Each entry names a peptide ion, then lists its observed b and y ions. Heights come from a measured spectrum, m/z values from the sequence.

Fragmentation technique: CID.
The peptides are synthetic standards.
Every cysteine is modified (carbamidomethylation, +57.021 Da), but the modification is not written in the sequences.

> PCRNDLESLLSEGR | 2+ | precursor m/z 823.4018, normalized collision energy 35
232.140 (4%) "y2+"; 258.091 (2%) "b2+"; 361.183 (2%) "y3+"; 414.192 (8%) "b3+"; 443.198 (2%) "b7++"; 448.215 (10%) "y4+"; 486.714 (3%) "b8++"; 528.235 (5%) "b4+"
543.256 (2%) "b9++"; 561.299 (9%) "y5+"; 599.798 (1%) "b10++"; 643.262 (77%) "b5+"; 674.383 (7%) "y6+"; 694.860 (12%) "y12++"; 707.835 (2%) "b12++"; 736.346 (2%) "b13++"
756.346 (10%) "b6+"; 761.415 (53%) "y7+"; 774.875 (10%) "y13++"; 885.388 (34%) "b7+"; 890.458 (17%) "y8+"; 972.420 (5%) "b8+"; 1003.542 (100%) "y9+"; 1085.504 (10%) "b9+"
1118.569 (11%) "y10+"; 1198.589 (15%) "b10+"; 1232.612 (21%) "y11+"; 1285.620 (3%) "b11+"; 1414.663 (29%) "b12+"; 1471.685 (7%) "b13+"

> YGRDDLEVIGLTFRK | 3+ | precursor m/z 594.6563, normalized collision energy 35
225.645 (1%) "y3++"; 276.169 (2%) "y4++"; 303.214 (1%) "y2+"; 332.711 (4%) "y5++"; 361.221 (13%) "y6++"; 377.193 (1%) "b3+"; 417.763 (22%) "y7++"; 425.190 (10%) "b7++"
450.282 (14%) "y3+"; 467.298 (10%) "y8++"; 474.725 (24%) "b8++"; 492.220 (2%) "b4+"; 531.267 (5%) "b9++"; 551.330 (35%) "y4+"; 559.777 (5%) "b10++"; 588.361 (12%) "y10++"
607.247 (6%) "b5+"; 645.874 (3%) "y11++"; 664.414 (22%) "y5+"; 666.843 (3%) "b12++"; 703.388 (9%) "y12++"; 720.331 (5%) "b6+"; 721.436 (100%) "y6+"; 740.378 (3%) "b13++"
809.949 (2%) "y14++"; 818.428 (15%) "b14++"; 834.520 (27%) "y7+"; 849.374 (36%) "b7+"; 933.588 (3%) "y8+"; 948.442 (54%) "b8+"; 1061.526 (8%) "b9+"; 1062.631 (4%) "y9+"
1118.548 (7%) "b10+"

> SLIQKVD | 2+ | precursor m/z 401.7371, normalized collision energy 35
134.045 (6%) "y1+"; 201.123 (44%) "b2+"; 233.113 (2%) "y2+"; 301.679 (37%) "y5++"; 314.207 (13%) "b3+"; 335.218 (4%) "b6++"; 358.221 (3%) "y6++"; 361.208 (7%) "y3+"
442.266 (3%) "b4+"; 489.267 (35%) "y4+"; 570.361 (3%) "b5+"; 602.351 (100%) "y5+"; 669.429 (17%) "b6+"

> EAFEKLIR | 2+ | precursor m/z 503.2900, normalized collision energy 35
175.119 (15%) "y1+"; 201.087 (7%) "b2+"; 265.195 (2%) "y4++"; 288.203 (21%) "y2+"; 303.150 (2%) "b5++"; 329.716 (12%) "y5++"; 348.155 (4%) "b3+"; 401.287 (40%) "y3+"
403.250 (100%) "y6++"; 438.769 (61%) "y7++"; 477.198 (6%) "b4+"; 529.382 (49%) "y4+"; 605.293 (2%) "b5+"; 658.425 (33%) "y5+"; 718.377 (5%) "b6+"; 805.493 (26%) "y6+"
831.461 (11%) "b7+"

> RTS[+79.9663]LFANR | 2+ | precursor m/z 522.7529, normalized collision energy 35
175.119 (19%) "y1+"; 254.137 (1%) "y4++"; 258.156 (51%) "b2+"; 289.162 (18%) "y2+"; 310.679 (3%) "y5++"; 343.157 (3%) "b5++"; 360.199 (49%) "y3+"; 425.154 (6%) "b3+"
435.697 (1%) "b7++"; 444.702 (2%) "y7++"; 507.267 (55%) "y4+"; 538.238 (3%) "b4+"; 620.352 (100%) "y5+"; 685.307 (27%) "b5+"; 756.344 (15%) "b6+"; 787.350 (41%) "y6+"
870.387 (16%) "b7+"; 888.398 (9%) "y7+"

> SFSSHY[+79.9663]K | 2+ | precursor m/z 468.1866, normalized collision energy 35
147.113 (3%) "y1+"; 235.108 (22%) "b2+"; 307.620 (2%) "y4++"; 322.140 (8%) "b3+"; 351.136 (32%) "y5++"; 390.142 (18%) "y2+"; 395.134 (2%) "b6++"; 409.172 (2%) "b4+"
424.671 (19%) "y6++"; 527.201 (13%) "y3+"; 546.231 (7%) "b5+"; 614.233 (32%) "y4+"; 701.265 (100%) "y5+"; 789.260 (7%) "b6+"

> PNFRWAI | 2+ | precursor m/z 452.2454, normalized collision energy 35
132.102 (7%) "y1+"; 203.139 (6%) "y2+"; 212.103 (29%) "b2+"; 258.140 (6%) "b4++"; 346.698 (4%) "y5++"; 351.180 (11%) "b5++"; 359.171 (7%) "b3+"; 386.698 (100%) "b6++"
389.218 (7%) "y3+"; 403.719 (1%) "y6++"; 515.273 (15%) "b4+"; 545.319 (21%) "y4+"; 692.388 (80%) "y5+"; 701.352 (7%) "b5+"; 772.389 (47%) "b6+"; 806.431 (47%) "y6+"

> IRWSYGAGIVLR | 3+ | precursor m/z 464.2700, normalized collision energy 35
175.119 (7%) "y1+"; 194.139 (1%) "y3++"; 250.681 (7%) "y4++"; 270.192 (4%) "b2+"; 272.156 (1%) "b4++"; 279.192 (12%) "y5++"; 288.203 (19%) "y2+"; 314.711 (9%) "y6++"
343.221 (8%) "y7++"; 353.687 (8%) "b5++"; 382.198 (5%) "b6++"; 387.271 (100%) "y3+"; 417.716 (40%) "b7++"; 424.753 (5%) "y8++"; 446.227 (33%) "b8++"; 456.272 (19%) "b3+"
500.355 (19%) "y4+"; 502.769 (51%) "b9++"; 543.304 (4%) "b4+"; 552.303 (10%) "b10++"; 557.377 (64%) "y5+"; 561.309 (12%) "y10++"; 608.846 (4%) "b11++"; 628.414 (5%) "y6+"
639.359 (2%) "y11++"; 685.436 (9%) "y7+"; 706.367 (10%) "b5+"; 763.389 (7%) "b6+"; 834.426 (11%) "b7+"; 891.447 (13%) "b8+"; 1004.531 (1%) "b9+"

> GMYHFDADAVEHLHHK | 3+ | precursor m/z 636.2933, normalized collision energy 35
211.119 (2%) "y3++"; 245.099 (2%) "b4++"; 267.661 (2%) "y4++"; 284.172 (19%) "y2+"; 336.190 (8%) "y5++"; 352.133 (2%) "b3+"; 376.147 (3%) "b6++"; 400.712 (9%) "y6++"
411.666 (2%) "b7++"; 421.231 (9%) "y3+"; 450.246 (4%) "y7++"; 469.179 (4%) "b8++"; 485.764 (53%) "y8++"; 489.191 (100%) "b4+"; 504.698 (10%) "b9++"; 534.315 (18%) "y4+"
543.278 (7%) "y9++"; 554.232 (7%) "b10++"; 578.797 (28%) "y10++"; 618.753 (73%) "b11++"; 671.374 (12%) "y5+"; 687.283 (29%) "b12++"; 709.844 (78%) "y12++"; 743.825 (32%) "b13++"
751.287 (11%) "b6+"; 778.374 (54%) "y13++"; 800.416 (15%) "y6+"; 812.354 (59%) "b14++"; 822.324 (5%) "b7+"; 859.905 (21%) "y14++"; 880.884 (61%) "b15++"; 899.485 (3%) "y7+"
925.426 (1%) "y15++"; 937.351 (27%) "b8+"; 970.522 (4%) "y8+"; 1008.388 (10%) "b9+"; 1107.456 (6%) "b10+"; 1156.586 (2%) "y10+"; 1236.499 (6%) "b11+"; 1271.613 (1%) "y11+"
1418.681 (1%) "y12+"; 1486.642 (1%) "b13+"

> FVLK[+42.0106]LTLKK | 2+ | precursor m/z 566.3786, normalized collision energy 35
247.144 (24%) "b2+"; 275.208 (7%) "y2+"; 360.228 (6%) "b3+"; 386.768 (2%) "y6++"; 388.292 (9%) "y3+"; 443.310 (79%) "y7++"; 489.340 (23%) "y4+"; 492.844 (24%) "y8++"
530.334 (14%) "b4+"; 602.424 (32%) "y5+"; 643.418 (10%) "b5+"; 744.465 (8%) "b6+"; 772.529 (40%) "y6+"; 857.549 (12%) "b7+"; 885.613 (100%) "y7+"; 984.682 (4%) "y8+"
985.644 (13%) "b8+"